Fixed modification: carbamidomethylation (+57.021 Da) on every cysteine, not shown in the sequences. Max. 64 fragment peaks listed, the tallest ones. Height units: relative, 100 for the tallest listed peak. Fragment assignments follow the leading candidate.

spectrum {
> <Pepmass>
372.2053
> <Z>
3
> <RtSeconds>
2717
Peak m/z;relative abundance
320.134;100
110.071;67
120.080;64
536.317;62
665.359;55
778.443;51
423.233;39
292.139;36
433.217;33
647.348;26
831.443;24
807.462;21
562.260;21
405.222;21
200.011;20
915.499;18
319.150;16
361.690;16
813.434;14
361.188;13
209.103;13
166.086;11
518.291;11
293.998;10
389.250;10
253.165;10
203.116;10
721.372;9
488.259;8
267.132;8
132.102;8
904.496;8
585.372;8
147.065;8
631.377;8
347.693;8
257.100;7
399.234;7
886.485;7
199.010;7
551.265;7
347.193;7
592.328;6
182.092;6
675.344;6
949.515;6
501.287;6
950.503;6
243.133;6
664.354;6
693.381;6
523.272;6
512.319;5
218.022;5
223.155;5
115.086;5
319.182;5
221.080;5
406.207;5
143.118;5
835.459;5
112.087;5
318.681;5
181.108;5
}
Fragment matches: y1+ +F 166.086; y2+ +T 267.132; y3+ +R 423.233; y4+ +L 536.317; y5+ +E 665.359; y6+ +L 778.443; y7+ +H 915.499; b8+ 949.515; y3-H2O+ 405.222; y3-NH3+ 406.207; y3-H2O++ 203.116; y5-H2O+ 647.348; b2-H2O+ 182.092; b3-H2O+ 319.150; b3-NH3+ 320.134; b4-NH3+ 433.217; b5-NH3+ 562.260; b6-NH3+ 675.344; b7-NH3+ 831.443; int AH-CO 181.108; int AH 209.103; int LE 243.133; int ELR 399.234; int LELR 512.319; Imm-H 110.071; Imm-R-NH3 112.087; Imm-F 120.080
First choice: QAHLELRTF
Probability: 0.99
Modifications: none
Monoisotopic mass: 1113.5931 Da
Precursor mass error: +0.9 ppm
Intensity explained: 67%
Bond coverage: 7 of 8
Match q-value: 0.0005
Protein: Cell division cycle 5-like protein (CDC5L, Q99459)
Precursor neutral mass: 1113.594 Da

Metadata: Sample details: organism: Homo sapiens infected with Mycobacterium bovis BCG; strain: THP-1; material: macrophage-like cells (PMA-differentiated); treatment: infection with BCG-GFP; extract: HLA class I-bound peptides (W6/32 immunoprecipitation); fraction: pooled even HPLC fractions. No protease was added before measurement. Instrument = Orbitrap Fusion Lumos.